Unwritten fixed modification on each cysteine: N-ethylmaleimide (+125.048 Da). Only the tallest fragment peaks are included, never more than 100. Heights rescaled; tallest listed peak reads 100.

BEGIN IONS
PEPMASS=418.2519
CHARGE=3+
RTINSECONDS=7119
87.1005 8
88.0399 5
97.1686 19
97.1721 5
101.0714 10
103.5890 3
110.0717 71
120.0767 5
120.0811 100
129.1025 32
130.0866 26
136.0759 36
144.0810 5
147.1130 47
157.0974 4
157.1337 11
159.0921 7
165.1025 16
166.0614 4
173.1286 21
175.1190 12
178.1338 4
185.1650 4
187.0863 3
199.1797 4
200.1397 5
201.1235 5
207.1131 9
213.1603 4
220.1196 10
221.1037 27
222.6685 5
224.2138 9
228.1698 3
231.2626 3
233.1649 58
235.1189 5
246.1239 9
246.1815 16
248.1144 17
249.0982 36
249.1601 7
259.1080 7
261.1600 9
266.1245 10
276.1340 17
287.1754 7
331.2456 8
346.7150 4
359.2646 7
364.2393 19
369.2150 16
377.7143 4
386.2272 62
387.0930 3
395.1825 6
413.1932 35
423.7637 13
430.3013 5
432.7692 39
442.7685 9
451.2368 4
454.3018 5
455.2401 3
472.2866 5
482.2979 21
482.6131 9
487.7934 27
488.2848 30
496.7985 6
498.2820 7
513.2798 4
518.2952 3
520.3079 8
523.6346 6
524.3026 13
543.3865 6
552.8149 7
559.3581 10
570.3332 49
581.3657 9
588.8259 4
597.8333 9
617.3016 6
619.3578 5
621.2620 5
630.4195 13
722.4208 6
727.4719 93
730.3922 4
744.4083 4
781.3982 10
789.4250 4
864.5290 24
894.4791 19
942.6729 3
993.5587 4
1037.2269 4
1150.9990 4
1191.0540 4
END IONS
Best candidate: LFQHPSLAIVK, 99%
PTMs: none
Error: -0.1 ppm
Cleavages seen: 10 of 10
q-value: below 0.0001
Stretches of unproven order: none
Peaks accounted for: immonium Q at 101.0714; immonium H at 110.0717; immonium F at 120.0811; y1-H2O at 129.1025; y1-NH3 at 130.0866; y1 at 147.1130; internal-SL-CO at 173.1286; internal-IV-CO at 185.1650; internal-SL at 201.1235; internal-IV at 213.1603; y2-H2O at 228.1698; a2 at 233.1649; internal-HP at 235.1189; y2 at 246.1815; b2 at 261.1600; internal-QH at 266.1245; internal-FQ at 276.1340; y3 at 359.2646; y7++ at 364.2393; internal-PSLA at 369.2150; internal-FQH at 413.1932; y8-H2O++ at 423.7637; y4 at 430.3013; y8++ at 432.7692; internal-PSLAI at 482.2979; y9-H2O++ at 487.7934; y9-NH3++ at 488.2848; y9++ at 496.7985; y5 at 543.3865; y10++ at 570.3332; internal-PSLAIV at 581.3657; y6 at 630.4195; y7 at 727.4719; y8 at 864.5290; b8 at 894.4791

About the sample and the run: Organism of origin: Drosophila melanogaster. Sample details: strain: S2R+; material: cells; genotype: control knockdown (lacZ dsRNA). Proteolysis was carried out with trypsin. The measurements used Q Exactive Plus as the mass spectrometer and HCD for fragmentation.